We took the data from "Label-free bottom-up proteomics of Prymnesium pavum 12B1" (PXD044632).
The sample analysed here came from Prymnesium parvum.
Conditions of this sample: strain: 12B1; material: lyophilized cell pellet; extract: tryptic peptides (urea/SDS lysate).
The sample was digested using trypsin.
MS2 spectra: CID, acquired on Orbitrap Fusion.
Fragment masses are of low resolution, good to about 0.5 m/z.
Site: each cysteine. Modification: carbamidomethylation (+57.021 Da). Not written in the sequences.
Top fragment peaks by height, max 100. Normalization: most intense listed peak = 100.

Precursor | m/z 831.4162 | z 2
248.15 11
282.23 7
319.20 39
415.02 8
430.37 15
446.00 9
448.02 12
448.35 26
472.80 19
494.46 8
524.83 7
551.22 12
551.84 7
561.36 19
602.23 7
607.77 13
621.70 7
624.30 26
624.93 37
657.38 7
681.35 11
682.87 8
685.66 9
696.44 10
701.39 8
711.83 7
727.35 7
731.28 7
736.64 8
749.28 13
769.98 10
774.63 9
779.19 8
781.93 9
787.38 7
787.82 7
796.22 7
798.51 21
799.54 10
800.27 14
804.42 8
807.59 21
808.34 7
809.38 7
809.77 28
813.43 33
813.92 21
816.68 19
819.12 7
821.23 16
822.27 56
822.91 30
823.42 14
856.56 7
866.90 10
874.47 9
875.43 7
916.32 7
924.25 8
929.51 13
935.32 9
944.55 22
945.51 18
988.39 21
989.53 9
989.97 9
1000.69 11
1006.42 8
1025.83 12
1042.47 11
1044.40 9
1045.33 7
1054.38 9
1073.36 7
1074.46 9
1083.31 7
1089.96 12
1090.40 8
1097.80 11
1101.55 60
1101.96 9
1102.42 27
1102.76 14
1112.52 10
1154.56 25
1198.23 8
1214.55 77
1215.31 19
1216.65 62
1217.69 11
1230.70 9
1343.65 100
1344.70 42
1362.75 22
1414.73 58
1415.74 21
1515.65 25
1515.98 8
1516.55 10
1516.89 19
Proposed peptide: [Formyl]-ATVDTSDRNILEATK - very likely
PTMs: formylation on the N-terminus
Theoretical neutral mass: 1660.8268 Da
Mass error: -5.4 ppm
Matched intensity: 41%
Cleavages seen: 11 of 14
Organism: Prymnesium parvum
Annotation:
y2 248.15
b3-H2O 282.23
y3 319.20
y4 448.35
y8^2+ 472.80
y5 561.36
y11^2+ 624.30
y6-NH3 657.38
y14^2+ 781.93
precursor-H2O^2+ 822.27
b8 874.47
y8 944.55
b9 988.39
b9 iso1 989.53
b10 1101.55
b11 1214.55
b12 1343.65
b12 iso1 1344.70
y12 1362.75
b13 1414.73
b13 iso1 1415.74
b14 1515.65